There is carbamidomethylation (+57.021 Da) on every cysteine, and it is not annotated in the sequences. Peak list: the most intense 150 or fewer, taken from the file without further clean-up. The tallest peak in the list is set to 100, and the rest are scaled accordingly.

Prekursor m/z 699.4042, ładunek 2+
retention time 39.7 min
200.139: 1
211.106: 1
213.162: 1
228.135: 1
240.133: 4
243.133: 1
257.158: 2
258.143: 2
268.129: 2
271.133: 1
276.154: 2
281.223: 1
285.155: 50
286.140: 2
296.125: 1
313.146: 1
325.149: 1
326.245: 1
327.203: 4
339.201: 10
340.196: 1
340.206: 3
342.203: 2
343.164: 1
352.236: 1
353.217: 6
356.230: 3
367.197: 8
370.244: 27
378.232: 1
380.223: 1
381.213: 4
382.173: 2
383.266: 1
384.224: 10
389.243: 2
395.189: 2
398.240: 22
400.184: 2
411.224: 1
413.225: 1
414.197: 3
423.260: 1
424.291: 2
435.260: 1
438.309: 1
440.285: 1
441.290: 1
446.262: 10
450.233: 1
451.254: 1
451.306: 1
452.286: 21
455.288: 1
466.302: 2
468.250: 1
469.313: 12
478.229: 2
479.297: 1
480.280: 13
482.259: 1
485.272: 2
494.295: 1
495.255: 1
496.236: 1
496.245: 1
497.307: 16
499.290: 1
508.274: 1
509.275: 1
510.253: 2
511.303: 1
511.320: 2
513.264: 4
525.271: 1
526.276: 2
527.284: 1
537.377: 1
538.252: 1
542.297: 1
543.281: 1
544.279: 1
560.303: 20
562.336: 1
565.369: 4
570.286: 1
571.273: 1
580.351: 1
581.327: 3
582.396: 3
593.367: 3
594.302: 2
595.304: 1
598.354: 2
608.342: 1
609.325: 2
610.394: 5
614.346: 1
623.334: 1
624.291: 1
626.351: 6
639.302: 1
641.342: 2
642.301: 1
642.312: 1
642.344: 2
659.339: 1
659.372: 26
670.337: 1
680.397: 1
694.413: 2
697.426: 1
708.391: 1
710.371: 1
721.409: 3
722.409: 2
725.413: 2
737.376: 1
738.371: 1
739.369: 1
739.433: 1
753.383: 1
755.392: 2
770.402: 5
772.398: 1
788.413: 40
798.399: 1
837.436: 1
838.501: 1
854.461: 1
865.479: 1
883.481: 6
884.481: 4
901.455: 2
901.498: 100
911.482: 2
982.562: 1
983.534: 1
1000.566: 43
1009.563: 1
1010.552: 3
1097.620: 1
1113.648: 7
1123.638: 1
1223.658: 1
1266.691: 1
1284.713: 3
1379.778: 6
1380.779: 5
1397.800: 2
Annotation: 901.498 -> y8, 285.155 -> b3, 1000.566 -> y9, 788.413 -> y7, 370.244 -> a4, 659.372 -> y6, 398.240 -> b4, 560.303 -> y5, 497.307 -> b5, 480.280 -> b5-NH3, 469.313 -> a5, 384.224 -> int(GNLV), 446.262 -> y4, 1113.648 -> y10, 883.481 -> y8-H2O, 770.402 -> y7-H2O, 610.394 -> b6, 327.203 -> int(NLV), 381.213 -> b4-NH3, 884.481 -> y8-H2O M+1, 414.197 -> int(NGLE), 582.396 -> a6, 1284.713 -> y12, 593.367 -> b6-NH3, 257.158 -> a3, 1397.800 -> prec, 342.203 -> int(VLE), 276.154 -> y2, 258.143 -> y2-H2O, 400.184 -> int(EVNG), 268.129 -> b3-NH3, 228.135 -> int(NL), 983.534 -> y9-NH3, 739.433 -> b7, 838.501 -> b8, 1009.563 -> b10, 200.139 -> int(NL-CO), 440.285 -> int(NLVL), 326.245 -> int(LVL), 542.297 -> y5-H2O, 455.288 -> int(LVLE), 451.254 -> y8^2, 614.346 -> y11^2, 982.562 -> y9-H2O, 479.297 -> b5-H2O, 243.133 -> int(LE), 543.281 -> y5-NH3, 441.290 -> int(NLVL) M+1
Best candidate: LGNLVLEVNGLEK
Certainty: very high, 99%
Modified residues: none | Molecular formula: C62H108N16O20 | Precursor mass error: +0.9 ppm | Share of listed intensity explained: 71% | Protein match: Energy-dependent translational throttle protein EttA (ettA, A0A0H3CA59) | Residues: 319-331 | Stretches of unproven order: E12-K13

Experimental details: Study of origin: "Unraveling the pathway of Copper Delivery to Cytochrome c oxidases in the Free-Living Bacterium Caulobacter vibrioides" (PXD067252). The sample comes from Caulobacter vibrioides NA1000. Experimental condition: strain: NA1000; material: whole cells. Enzyme used for proteolysis: trypsin. Tandem mass spectra were obtained on timsTOF Pro.